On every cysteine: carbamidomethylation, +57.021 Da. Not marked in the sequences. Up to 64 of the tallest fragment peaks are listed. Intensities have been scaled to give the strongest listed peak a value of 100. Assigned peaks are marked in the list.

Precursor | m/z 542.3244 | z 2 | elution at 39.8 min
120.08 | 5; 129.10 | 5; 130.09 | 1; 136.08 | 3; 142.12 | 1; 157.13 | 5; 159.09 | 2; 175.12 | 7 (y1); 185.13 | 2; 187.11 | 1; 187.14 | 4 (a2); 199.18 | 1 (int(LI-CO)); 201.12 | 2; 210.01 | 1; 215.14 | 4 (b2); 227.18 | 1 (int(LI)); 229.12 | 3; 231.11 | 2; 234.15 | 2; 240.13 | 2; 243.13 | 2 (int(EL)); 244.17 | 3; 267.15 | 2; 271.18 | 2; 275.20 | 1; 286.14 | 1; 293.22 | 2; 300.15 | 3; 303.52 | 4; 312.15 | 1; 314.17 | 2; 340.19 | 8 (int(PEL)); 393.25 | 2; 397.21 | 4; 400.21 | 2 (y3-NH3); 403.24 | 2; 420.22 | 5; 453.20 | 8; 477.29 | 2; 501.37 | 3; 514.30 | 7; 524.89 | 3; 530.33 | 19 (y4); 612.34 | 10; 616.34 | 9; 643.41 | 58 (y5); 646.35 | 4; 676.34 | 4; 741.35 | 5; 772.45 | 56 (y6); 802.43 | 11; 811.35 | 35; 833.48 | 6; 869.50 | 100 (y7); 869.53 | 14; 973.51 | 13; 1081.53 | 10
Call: ITPELIIER [firm, 99%]
Explained intensity: 55%; Cleavages seen: 5 of 8; Taxon: Chlamydomonas reinhardtii; Precursor neutral mass: 1082.634 Da; Order not fixed by the main ion series: I1-T2, I6-E8

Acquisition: In terms of species, the sample is from Chlamydomonas reinhardtii. The sample: material: cells, membrane-enriched pellet; treatment: control (UV-B blocked); time: 16 h; medium: High Salt Medium. Digest: trypsin. The mass spectrometer was Q Exactive HF.